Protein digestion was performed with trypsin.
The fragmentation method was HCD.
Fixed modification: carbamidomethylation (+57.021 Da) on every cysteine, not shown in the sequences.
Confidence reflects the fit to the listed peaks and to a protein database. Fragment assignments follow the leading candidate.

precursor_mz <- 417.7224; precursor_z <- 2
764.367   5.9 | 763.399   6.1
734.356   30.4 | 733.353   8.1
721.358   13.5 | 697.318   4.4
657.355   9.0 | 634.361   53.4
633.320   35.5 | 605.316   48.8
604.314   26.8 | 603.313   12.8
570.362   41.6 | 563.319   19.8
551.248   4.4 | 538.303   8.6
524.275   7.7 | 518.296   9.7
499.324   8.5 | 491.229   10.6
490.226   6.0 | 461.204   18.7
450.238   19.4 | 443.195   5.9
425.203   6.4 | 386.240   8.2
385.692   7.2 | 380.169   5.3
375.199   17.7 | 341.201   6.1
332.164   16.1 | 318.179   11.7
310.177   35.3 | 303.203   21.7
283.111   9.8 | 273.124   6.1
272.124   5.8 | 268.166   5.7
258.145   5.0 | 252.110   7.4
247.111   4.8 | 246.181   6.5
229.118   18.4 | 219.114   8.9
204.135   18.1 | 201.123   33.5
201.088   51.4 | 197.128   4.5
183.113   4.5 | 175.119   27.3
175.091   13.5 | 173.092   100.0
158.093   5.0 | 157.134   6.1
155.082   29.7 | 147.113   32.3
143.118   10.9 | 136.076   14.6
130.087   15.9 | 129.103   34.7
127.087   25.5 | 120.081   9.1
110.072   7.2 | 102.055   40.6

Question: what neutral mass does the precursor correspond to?
833.430 Da, calculated as (m/z − 1.00728) × 2.

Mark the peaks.
y1 = 147.113; y2 = 204.135; y3 = 303.203; y4 = 450.238; y5 = 563.319; y6 = 634.361; y7 = 763.399; b2 = 201.088; b3 = 272.124; y1-H2O = 129.103; y1-NH3 = 130.087; y4-CH4SO = 386.240; y5-CH4SO = 499.324; y6-CH4SO = 570.362; a2 = 173.092; int ALM[Oxidation] = 332.164; int EALM[Oxidation] = 461.204; immonium E = 102.055

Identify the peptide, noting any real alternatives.
AEALM[Oxidation]VGK
Confidence: 0.99
Lower-ranked matches: none in contention

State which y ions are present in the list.
y1, y2, y3, y4, y5, y6 and y7.